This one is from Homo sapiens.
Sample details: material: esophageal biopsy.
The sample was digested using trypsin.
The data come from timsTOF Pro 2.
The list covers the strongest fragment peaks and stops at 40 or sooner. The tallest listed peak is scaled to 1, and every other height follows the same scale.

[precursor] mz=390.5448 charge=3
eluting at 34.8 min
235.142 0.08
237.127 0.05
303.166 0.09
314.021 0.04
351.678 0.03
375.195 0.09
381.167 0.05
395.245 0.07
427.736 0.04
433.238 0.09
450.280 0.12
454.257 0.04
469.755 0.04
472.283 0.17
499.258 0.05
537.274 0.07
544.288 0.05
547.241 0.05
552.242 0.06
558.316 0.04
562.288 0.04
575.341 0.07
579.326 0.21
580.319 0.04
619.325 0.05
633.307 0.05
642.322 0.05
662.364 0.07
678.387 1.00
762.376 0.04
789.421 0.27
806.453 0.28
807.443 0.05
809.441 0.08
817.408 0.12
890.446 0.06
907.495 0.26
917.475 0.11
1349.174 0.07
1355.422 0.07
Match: VYTQVEFKR (99%)
Modified residues: none
Molecular formula: C54H84N14O15
Theoretical neutral mass: 1168.6241 Da
Error: -9.8 ppm
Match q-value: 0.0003
Stretches of unproven order: V1-Y2, F7-R9
What each peak is:
m/z 450.280: y3
m/z 579.326: y4
m/z 678.387: y5
m/z 806.453: y6
m/z 907.495: y7
m/z 454.257: y7++
m/z 562.288: y4-NH3
m/z 789.421: y6-NH3
m/z 235.142: a2